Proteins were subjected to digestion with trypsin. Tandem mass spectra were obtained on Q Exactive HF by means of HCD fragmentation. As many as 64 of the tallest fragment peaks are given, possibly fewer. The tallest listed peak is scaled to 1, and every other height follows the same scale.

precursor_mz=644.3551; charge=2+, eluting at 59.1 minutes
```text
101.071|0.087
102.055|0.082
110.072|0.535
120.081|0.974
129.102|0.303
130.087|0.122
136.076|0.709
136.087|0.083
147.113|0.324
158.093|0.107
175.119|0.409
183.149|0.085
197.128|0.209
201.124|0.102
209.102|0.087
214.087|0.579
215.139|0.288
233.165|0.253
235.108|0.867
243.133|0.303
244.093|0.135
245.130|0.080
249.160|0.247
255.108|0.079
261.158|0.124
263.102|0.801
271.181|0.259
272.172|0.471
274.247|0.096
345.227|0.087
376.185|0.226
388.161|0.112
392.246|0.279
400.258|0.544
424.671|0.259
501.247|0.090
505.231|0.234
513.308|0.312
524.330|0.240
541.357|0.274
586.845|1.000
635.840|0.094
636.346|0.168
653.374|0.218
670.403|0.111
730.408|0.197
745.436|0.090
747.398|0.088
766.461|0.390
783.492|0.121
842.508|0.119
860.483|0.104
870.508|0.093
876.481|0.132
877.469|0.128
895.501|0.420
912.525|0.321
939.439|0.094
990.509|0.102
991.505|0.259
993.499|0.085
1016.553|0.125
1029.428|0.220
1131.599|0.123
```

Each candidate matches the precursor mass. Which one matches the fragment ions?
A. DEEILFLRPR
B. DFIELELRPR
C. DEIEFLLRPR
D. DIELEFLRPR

Candidate B. The number of matched b and y ions is 5 for A, 13 for B, 5 for C and 5 for D.

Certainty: very high
Assigned peaks:
y1: 175.119
y2: 272.172
y4: 541.357
y5: 670.403
y6: 783.492
y6 2+: 392.246
y7: 912.525
y8 2+: 513.308
y9 2+: 586.845
b2: 263.102
b3: 376.185
b4: 505.231
b8: 1016.553
y1-NH3: 158.093
y4-NH3: 524.330
y5-NH3: 653.374
y6-NH3: 766.461
y7-NH3: 895.501
a2: 235.108
parent-NH3 2+: 635.840
int IE-CO: 215.139
int FI-CO: 233.165
int IE: 243.133
int FI: 261.158
imm E: 102.055
imm F: 120.081
Another precursor seems to contribute: SYHIFYQIM(ox)SGSVPGVK (3+, m/z 643.66): y1 147.113, b3 388.161, y4 400.258, b4 501.247, y8 730.408, b7 939.439